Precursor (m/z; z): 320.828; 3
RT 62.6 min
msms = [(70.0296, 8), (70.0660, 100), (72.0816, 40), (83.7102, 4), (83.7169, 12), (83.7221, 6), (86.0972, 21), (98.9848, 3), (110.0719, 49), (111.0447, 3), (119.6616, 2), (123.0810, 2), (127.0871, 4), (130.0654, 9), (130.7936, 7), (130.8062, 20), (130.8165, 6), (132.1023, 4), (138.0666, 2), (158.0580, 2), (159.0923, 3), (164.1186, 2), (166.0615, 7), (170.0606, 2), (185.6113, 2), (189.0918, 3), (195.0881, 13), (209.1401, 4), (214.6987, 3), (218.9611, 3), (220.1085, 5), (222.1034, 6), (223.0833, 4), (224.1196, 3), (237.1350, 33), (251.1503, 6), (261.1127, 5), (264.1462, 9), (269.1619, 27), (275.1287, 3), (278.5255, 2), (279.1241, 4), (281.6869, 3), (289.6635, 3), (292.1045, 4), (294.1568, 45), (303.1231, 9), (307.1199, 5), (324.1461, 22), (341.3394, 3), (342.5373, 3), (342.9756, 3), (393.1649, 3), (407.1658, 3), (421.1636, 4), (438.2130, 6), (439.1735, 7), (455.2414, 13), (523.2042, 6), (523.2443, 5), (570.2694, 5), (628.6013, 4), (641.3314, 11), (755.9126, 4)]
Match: VHGPDWHL
Confidence: 99%
Monoisotopic mass: 959.4613 Da; Bond coverage: 6 of 7; From protein: Neuroblast differentiation-associated protein AHNAK (AHNAK, Q09666); Observed mass: 959.462 Da
Peak identities: 70.0660 [imm. P], 72.0816 [imm. V], 86.0972 [imm. L/I], 110.0719 [imm. H], 132.1023 [y1+], 159.0923 [imm. W], 195.0881 [int. HG], 209.1401 [a2+], 237.1350 [b2+], 251.1503 [y2-H2O+], 269.1619 [y2+], 294.1568 [b3+], 324.1461 [int. WH], 407.1658 [int. HGPD], 439.1735 [int. DWH], 455.2414 [y3+], 570.2694 [y4+]

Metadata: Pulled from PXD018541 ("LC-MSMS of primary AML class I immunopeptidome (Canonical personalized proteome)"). Sample from Homo sapiens. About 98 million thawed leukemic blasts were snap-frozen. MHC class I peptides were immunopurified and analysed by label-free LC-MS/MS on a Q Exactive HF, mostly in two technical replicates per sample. The spectra come from peptides that were not subjected to protease digestion. For these measurements the instrument was Q Exactive HF.